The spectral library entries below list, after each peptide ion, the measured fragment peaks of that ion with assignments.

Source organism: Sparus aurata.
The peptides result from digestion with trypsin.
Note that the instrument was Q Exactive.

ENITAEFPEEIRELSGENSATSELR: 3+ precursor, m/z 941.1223
196.4532 (13)
196.4612 (6)
199.0708 (10)
201.1223 (10) <internal LS>
204.1335 (6)
212.1017 (5)
213.0865 (7)
216.0975 (9) <a2>
218.1492 (8)
223.1075 (7)
226.0813 (28) <b2-H2O>
226.1183 (7)
227.0649 (5) <b2-NH3>
229.1176 (13)
242.1492 (7)
244.0923 (67) <b2>
245.0758 (8)
251.1019 (7)
256.1288 (6)
282.8992 (13)
288.2021 (10) <y2>
294.1433 (8)
302.1337 (9) <internal TAE>
311.1702 (13)
339.1653 (6) <b3-H2O>
342.2024 (6)
357.1750 (8) <b3>
371.1566 (7)
378.1811 (7)
380.1443 (11)
382.2093 (7)
422.2028 (19)
438.2742 (6)
440.2136 (18) <b4-H2O>
442.0172 (11)
442.0421 (8)
446.9690 (5)
479.2284 (17)
493.2398 (5)
509.3796 (5)
511.2516 (6) <b5-H2O>
525.2305 (5)
529.2626 (6) <b5>
560.2363 (5)
563.2861 (6)
574.2929 (6)
598.3427 (6)
628.3405 (18)
640.2948 (6) <b6-H2O>
659.3144 (6)
676.3718 (7) <y6>
678.3060 (6)
703.3513 (5)
724.3544 (7)
737.0646 (7)
739.3804 (8)
759.3708 (7)
763.4081 (9)
771.7227 (5)
774.8854 (6) <y14++>
785.8257 (13)
791.4044 (7)
801.3546 (11)
831.9263 (11)
835.3787 (7)
877.4354 (10) <y8>
890.4625 (7)
960.9606 (9)
965.4810 (9)
969.4846 (8)
1000.9876 (7)
1001.4833 (13)
1008.9911 (69) <y18++>
1009.4925 (100) <y18++ isotope>
1011.4807 (7)
1063.4957 (7) <y10>
1082.5280 (65) <y19++>
1138.5486 (9) <y20-NH3++>
1147.0507 (31) <y20++>
1147.5485 (51) <y20++ isotope>
1150.5359 (9) <y11>
1164.0946 (8)
1174.5364 (7)
1182.5697 (57) <y21++>
1203.6139 (11)
1223.5817 (11)
1231.5590 (8)
1233.0905 (73) <y22++>
1238.5741 (13)
1289.6277 (8) <y23++>
1325.6121 (7)
1326.6213 (9)
1346.5895 (20)
1438.6926 (17)
1768.2012 (9)
2234.6782 (6)
2336.0918 (7)
2482.9382 (7)
2589.9719 (7)
2893.2913 (7)
Certainty: high